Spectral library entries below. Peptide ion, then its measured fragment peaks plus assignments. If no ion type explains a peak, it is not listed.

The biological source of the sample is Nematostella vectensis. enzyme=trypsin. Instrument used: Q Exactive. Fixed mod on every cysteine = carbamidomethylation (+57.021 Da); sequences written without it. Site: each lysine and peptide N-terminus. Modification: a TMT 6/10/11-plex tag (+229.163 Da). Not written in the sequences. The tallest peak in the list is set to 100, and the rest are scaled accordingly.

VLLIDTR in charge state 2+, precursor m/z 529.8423
<peaks>
112.0867=13 (imm. R-NH3)
158.0917=24 (y1-NH3)
175.1182=100 (y1)
227.1743=6 (internal LL)
230.1691=72 (intact tag)
259.1389=31 (y2-NH3)
276.1654=8 (y2)
301.2422=30 (a1)
329.2370=44 (b1)
414.3263=3 (a2)
442.3205=41 (b2)
504.2755=7 (y4)
520.8346=12 (prec-H2O 2+)
555.4039=39 (b3)
617.3588=13 (y5)
730.4419=41 (y6)
755.5198=5 (a5)
783.5143=32 (b5)
884.5591=10 (b6)
</peaks>
Match probability: 95%

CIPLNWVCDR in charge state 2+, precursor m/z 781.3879
<peaks>
112.0858=8 (imm. R-NH3)
158.0903=7 (y1-NH3)
159.0897=24 (imm. W)
175.1168=68 (y1)
183.1469=9 (internal IP-CO)
211.1414=12 (internal IP)
230.1673=80 (intact tag)
325.1826=13 (internal PLN)
362.2012=28 (a1)
390.1958=100 (b1)
433.1443=12 (y3-NH3)
450.1709=6 (y3)
475.2842=27 (a2)
503.2788=44 (b2)
511.2602=6 (internal PLNW)
713.4121=9 (b4)
735.3138=6 (y5)
827.4539=28 (b5)
849.3558=6 (y6)
1013.5306=12 (b6)
1059.4904=70 (y8)
1172.5731=19 (y9)
</peaks>
Match probability: 99%

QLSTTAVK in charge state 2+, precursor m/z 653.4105
<peaks>
230.1692=100 (intact tag)
330.2322=22 (a1)
358.2272=61 (b1)
376.2742=66 (y1)
471.3109=26 (b2)
475.3418=20 (y2)
546.3794=17 (y3)
558.3426=17 (b3)
631.3943=14 (a4)
647.4260=16 (y4)
659.3906=10 (b4)
748.4720=14 (y5)
760.4362=16 (b5)
813.4617=8 (b6-H2O)
831.4732=21 (b6)
835.5054=31 (y6)
930.5399=19 (b7)
948.5896=27 (y7)
</peaks>
Match probability: 99%

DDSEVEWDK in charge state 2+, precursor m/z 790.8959
<peaks>
230.1692=100 (intact tag)
345.1964=8 (b1)
376.2742=57 (y1)
460.2225=19 (b2)
491.3017=7 (y2)
648.2991=6 (a4)
676.2955=17 (b4)
677.3779=10 (y3)
775.3633=8 (b5)
904.4051=11 (b6)
</peaks>
Match probability: 99%

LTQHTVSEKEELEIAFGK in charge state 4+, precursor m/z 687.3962
<peaks>
110.0712=89 (imm. H)
120.0805=48 (imm. F)
230.1693=47 (intact tag)
343.2530=10 (b1)
376.2744=28 (y1)
433.2956=100 (y2)
444.3001=9 (b2)
572.3588=50 (b3)
580.3634=98 (y3)
651.3999=74 (y4)
681.4217=17 (a4)
709.4165=53 (b4)
764.4822=19 (y5)
782.4695=9 (a5)
792.4541=57 (b5-H2O)
810.4644=58 (b5)
891.5215=16 (b6-H2O)
893.5259=9 (y6)
909.5306=9 (b6)
1482.8643=16 (b9)
1593.8951=9 (b10-H2O)
1611.9045=18 (b10)
1722.9363=24 (b11-H2O)
1740.9470=48 (b11)
1836.0200=19 (b12-H2O)
1838.0234=19 (y12)
1854.0319=30 (b12)
1937.0867=15 (y13)
1955.0791=9 (a13)
1965.0641=35 (b13-H2O)
1983.0735=67 (b13)
</peaks>
Match probability: 99%